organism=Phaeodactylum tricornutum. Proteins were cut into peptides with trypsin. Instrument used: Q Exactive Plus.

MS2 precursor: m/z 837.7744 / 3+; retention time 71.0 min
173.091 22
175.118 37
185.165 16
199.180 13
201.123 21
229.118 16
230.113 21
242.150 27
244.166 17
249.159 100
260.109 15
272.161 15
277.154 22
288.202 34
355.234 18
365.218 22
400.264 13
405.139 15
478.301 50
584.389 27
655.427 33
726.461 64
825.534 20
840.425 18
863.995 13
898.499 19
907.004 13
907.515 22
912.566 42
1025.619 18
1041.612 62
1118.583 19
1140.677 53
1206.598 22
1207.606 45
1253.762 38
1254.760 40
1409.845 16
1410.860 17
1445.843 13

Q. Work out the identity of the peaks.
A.
m/z 244.166: y2
m/z 400.264: y3
m/z 584.389: y5
m/z 655.427: y6
m/z 726.461: y7
m/z 825.534: y8
m/z 912.566: y9
m/z 1041.612: y10
m/z 1140.677: y11
m/z 1253.762: y12
m/z 1409.845: y14
m/z 907.004: y19^2
m/z 277.154: b2
m/z 898.499: y19-NH3^2
m/z 249.159: a2
m/z 201.123: internal LD-CO
m/z 229.118: internal LD
m/z 242.150: internal VAA
m/z 1254.760: y12 isotope
m/z 1410.860: y14 isotope

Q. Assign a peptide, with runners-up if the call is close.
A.
1) YLDGSYSTGGTGVLVESVAAALRPK | 0.99

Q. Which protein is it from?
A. Amino acid transporter transmembrane domain-containing protein (PTTT1_LOCUS34705, A0A8J9SDD1), residues 105 to 129.

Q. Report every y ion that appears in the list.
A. y2, y3, y5, y6, y7, y8, y9, y10, y11, y12, y14 and y19.

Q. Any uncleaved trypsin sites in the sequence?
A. No site was missed.

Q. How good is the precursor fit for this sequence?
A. By calculation the m/z is 837.7745, which means an error of -0.1 ppm.